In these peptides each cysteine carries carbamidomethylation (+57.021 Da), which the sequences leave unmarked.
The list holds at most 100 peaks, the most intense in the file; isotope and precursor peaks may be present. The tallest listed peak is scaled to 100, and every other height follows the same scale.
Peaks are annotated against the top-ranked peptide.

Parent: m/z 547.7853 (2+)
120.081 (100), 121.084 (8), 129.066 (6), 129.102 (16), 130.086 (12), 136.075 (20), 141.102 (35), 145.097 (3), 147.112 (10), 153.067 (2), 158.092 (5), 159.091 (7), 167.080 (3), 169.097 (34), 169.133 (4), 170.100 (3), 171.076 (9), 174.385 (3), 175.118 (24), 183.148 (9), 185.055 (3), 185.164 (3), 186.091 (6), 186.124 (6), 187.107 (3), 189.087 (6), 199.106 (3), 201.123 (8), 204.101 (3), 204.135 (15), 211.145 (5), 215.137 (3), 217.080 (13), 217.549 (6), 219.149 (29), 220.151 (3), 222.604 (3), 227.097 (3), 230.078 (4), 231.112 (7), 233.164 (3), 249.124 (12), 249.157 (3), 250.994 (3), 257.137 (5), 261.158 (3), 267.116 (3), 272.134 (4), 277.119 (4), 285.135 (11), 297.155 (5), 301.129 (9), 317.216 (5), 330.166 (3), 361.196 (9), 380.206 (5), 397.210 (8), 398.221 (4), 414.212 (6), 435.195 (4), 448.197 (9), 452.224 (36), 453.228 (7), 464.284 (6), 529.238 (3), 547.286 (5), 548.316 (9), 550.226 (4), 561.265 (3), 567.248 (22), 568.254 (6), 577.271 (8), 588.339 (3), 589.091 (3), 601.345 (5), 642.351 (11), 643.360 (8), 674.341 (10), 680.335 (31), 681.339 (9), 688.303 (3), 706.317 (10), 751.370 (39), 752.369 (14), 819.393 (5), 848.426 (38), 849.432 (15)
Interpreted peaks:
* 120.081 = imm. F
* 121.084 = imm. F M+1
* 136.075 = imm. Y
* 141.102 = int(PA-28)
* 158.092 = y1-17
* 169.097 = int(PA)
* 170.100 = int(PA) M+1
* 175.118 = y1
* 219.149 = a2
* 220.151 = a2 M+1
* 272.134 = y2-17
* 397.210 = int(PAID)
* 435.195 = y3-17
* 452.224 = y3
* 453.228 = y3 M+1
* 550.226 = y4-17
* 567.248 = y4
* 568.254 = y4 M+1
* 680.335 = y5
* 681.339 = y5 M+1
* 751.370 = y6
* 752.369 = y6 M+1
* 848.426 = y7
* 849.432 = y7 M+1
Possible sequences:
1. VFPAIDYNR, very high
Theoretical neutral mass: 1093.5556 Da
Backbone bonds with an ion: 6 of 8
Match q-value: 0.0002
From protein: Transcription termination factor Rho (rho, B4F1V5)
Location: 354-362
Protein's organism: Proteus mirabilis
Neutral mass: 1093.556 Da
Stretches of unproven order: V1-F2, Y7-N8

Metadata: Species listed for the study: Candida albicans and Proteus mirabilis HI4320. Sample details: strain: HI4320; medium: KBM cell culture medium; treatment: none (unconditioned medium); time: 5 h. Proteolytic enzyme: trypsin. Tandem mass spectra were obtained on Q Exactive HF.